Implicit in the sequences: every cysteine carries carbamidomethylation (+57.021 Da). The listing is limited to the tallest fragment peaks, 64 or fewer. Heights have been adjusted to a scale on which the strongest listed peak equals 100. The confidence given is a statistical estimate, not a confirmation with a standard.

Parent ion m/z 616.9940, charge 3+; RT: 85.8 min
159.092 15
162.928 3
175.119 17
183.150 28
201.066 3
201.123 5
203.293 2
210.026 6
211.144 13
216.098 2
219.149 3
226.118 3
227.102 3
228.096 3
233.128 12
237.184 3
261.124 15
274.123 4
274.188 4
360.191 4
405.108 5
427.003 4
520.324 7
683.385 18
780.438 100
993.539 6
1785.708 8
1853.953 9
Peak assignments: 780.438 -> y6, 183.150 -> a2, 683.385 -> y5, 175.119 -> y1, 261.124 -> internal PY, 211.144 -> b2, 233.128 -> internal PY-CO, 520.324 -> y4, 405.108 -> internal CED, 360.191 -> internal VPY, 274.123 -> internal LC, 274.188 -> y2
Peptide: PLLCEDKNVPYVFVR (0.99)
Mods: only the fixed ones; Matched intensity: 75%; Specificity: one end was not made by the enzyme

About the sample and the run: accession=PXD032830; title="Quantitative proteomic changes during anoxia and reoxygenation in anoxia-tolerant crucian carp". Sample conditions: organism: Carassius carassius. Digest: trypsin. MS instrument: Q Exactive.